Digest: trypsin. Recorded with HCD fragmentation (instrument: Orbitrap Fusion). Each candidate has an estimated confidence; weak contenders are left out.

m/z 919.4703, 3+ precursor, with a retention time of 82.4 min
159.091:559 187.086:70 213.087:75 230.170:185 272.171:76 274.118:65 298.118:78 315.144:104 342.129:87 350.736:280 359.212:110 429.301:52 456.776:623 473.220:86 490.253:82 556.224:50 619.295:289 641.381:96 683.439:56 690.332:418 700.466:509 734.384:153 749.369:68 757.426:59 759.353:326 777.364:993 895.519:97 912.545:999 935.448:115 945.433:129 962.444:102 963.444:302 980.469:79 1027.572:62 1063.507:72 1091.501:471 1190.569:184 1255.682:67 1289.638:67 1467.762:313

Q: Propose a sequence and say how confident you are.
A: (+229.16)-EMEASWQVVPDEVDPDAK(+229.16)PR
Probability: 0.99

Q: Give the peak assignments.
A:
m/z 159.09: immonium W
m/z 213.09: PD internal
m/z 230.17: tag ion
m/z 272.17: y2
m/z 274.12: SW internal
m/z 315.14: WQ internal
m/z 342.13: PDE internal
m/z 350.74: y4++
m/z 359.21: b1
m/z 429.30: AK(+229.16) internal
m/z 456.78: y6++
m/z 490.25: b2
m/z 556.22: PDEVD internal
m/z 619.30: b3
m/z 641.38: PDAK(+229.16) internal
m/z 683.44: y4-NH3
m/z 690.33: b4
m/z 700.47: y4
m/z 734.38: y11++
m/z 749.37: a5
m/z 759.35: b5-H2O
m/z 777.36: b5
m/z 895.52: y6-NH3
m/z 912.55: y6
m/z 935.45: a6
m/z 945.43: b6-H2O
m/z 963.44: b6
m/z 1027.57: y7
m/z 1063.51: a7
m/z 1091.50: b7
m/z 1190.57: b8
m/z 1255.68: y9
m/z 1289.64: b9
m/z 1467.76: y11